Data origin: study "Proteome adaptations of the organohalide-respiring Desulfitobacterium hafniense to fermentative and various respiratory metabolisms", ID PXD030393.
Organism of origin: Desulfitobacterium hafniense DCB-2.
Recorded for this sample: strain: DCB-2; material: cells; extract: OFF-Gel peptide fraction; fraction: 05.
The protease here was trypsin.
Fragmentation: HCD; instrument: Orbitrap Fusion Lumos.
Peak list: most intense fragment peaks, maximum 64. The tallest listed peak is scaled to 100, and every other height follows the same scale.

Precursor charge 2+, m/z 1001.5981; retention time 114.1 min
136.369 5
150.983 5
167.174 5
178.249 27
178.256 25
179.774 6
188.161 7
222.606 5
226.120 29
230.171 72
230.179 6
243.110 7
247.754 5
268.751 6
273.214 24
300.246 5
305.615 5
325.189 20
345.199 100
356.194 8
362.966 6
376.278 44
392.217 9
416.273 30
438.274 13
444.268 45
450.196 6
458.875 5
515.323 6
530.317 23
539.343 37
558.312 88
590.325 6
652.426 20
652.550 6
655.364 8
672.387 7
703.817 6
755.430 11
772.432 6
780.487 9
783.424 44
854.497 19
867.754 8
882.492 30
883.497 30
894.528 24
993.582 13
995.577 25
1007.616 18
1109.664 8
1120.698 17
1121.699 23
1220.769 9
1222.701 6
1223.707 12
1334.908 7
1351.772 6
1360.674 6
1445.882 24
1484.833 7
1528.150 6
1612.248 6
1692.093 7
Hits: {"(+229.16)-DVNPQVLLNQLYK(+229.16)": "99%"}
Precursor error: +7.6 ppm; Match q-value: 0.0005; Protein's organism: Desulfitobacterium hafniense
Fragment annotation: internal-PQ (226.120) | whole tag (230.171) | internal-NQ (243.110) | internal-PQV (325.189) | b1+ (345.199) | internal-LNQ (356.194) | y1+ (376.278) | a2+ (416.273) | internal-PQVL (438.274) | b2+ (444.268) | a3+ (530.317) | y2+ (539.343) | b3+ (558.312) | y3+ (652.426) | b4+ (655.364) | a5+ (755.430) | y4+ (780.487) | b5+ (783.424) | a6+ (854.497) | b6+ (882.492) | b6+ M+1 (883.497) | y5+ (894.528) | b7+ (995.577) | y6+ (1007.616) | y7+ (1120.698) | y7+ M+1 (1121.699) | b9+ (1222.701)